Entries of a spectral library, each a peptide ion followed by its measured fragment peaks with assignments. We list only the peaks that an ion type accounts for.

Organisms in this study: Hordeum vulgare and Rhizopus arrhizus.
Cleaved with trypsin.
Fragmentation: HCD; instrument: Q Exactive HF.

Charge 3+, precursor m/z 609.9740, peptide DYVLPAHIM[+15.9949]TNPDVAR
mz=136.076; i=1814; annotation=Imm-Y,
mz=175.119; i=583; annotation=y1,
mz=185.165; i=602; annotation=int VL-CO,
mz=209.103; i=464; annotation=int AH,
mz=213.160; i=236; annotation=int VL,
mz=223.155; i=656; annotation=int HI-CO,
mz=246.156; i=210; annotation=y2,
mz=251.102; i=9999; annotation=a2,
mz=251.151; i=506; annotation=int HI,
mz=261.087; i=210; annotation=b2-H2O,
mz=279.097; i=3867; annotation=b2,
mz=306.156; i=1276; annotation=int PAH,
mz=345.224; i=1448; annotation=y3,
mz=378.165; i=751; annotation=b3,
mz=419.239; i=878; annotation=int LPAH,
mz=553.290; i=215; annotation=y10-CH4SO 2+,
mz=557.305; i=893; annotation=y5,
mz=585.290; i=562; annotation=y10 2+,
mz=669.336; i=601; annotation=y12 2+,
mz=671.349; i=373; annotation=y6,
mz=725.878; i=340; annotation=y13 2+,
mz=772.395; i=862; annotation=y7,
mz=855.431; i=1673; annotation=y8-CH4SO,
mz=919.432; i=996; annotation=y8,
mz=968.518; i=1056; annotation=y9-CH4SO,
mz=1032.511; i=693; annotation=y9,
mz=1169.571; i=214; annotation=y10,
mz=1176.604; i=211; annotation=y11-CH4SO,
mz=1273.660; i=224; annotation=y12-CH4SO
Estimated probability: 0.99

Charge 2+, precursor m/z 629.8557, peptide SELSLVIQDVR
mz=175.121; i=2074; annotation=y1,
mz=189.087; i=4055; annotation=a2,
mz=217.082; i=9999; annotation=b2,
mz=274.188; i=6123; annotation=y2,
mz=729.421; i=5991; annotation=y6,
mz=929.537; i=6227; annotation=y8
Estimated probability: 0.99